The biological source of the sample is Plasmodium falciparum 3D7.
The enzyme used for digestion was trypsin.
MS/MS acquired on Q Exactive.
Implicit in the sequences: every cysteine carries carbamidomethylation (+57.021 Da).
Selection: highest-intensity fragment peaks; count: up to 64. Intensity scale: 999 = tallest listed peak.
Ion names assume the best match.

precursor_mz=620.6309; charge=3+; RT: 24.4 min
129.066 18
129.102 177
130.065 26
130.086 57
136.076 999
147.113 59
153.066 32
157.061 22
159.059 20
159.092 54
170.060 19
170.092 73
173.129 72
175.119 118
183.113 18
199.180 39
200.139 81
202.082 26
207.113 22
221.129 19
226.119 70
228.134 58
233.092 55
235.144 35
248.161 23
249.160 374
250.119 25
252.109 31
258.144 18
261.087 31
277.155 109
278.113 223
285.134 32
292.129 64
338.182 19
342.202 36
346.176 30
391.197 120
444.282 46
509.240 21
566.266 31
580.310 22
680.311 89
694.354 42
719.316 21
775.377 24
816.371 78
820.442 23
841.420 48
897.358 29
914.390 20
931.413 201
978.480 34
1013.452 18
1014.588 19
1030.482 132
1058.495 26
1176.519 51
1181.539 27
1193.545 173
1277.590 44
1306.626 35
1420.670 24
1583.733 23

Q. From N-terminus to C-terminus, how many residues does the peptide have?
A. Residues: 14.

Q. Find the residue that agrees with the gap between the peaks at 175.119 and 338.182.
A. The residue matching the gap of 163.063 is tyrosine (Y), residue mass 163.063.

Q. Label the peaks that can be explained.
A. 175.119 -> y1 | 338.182 -> y2 | 566.266 -> y4 | 680.311 -> y5 | 931.413 -> y7 | 1030.482 -> y8 | 1193.545 -> y9 | 1306.626 -> y10 | 1420.670 -> y11 | 1583.733 -> y12 | 277.155 -> b2 | 914.390 -> y7-NH3 | 1013.452 -> y8-NH3 | 1176.519 -> y9-NH3 | 1277.590 -> b10-NH3 | 249.160 -> a2 | 200.139 -> internal-NI-CO | 228.134 -> internal-NI | 250.119 -> internal-YN-CO | 252.109 -> internal-NH | 278.113 -> internal-YN | 391.197 -> internal-LYN | 136.076 -> Y immonium

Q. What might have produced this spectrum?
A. YLYNIYVNHNNNYR 99%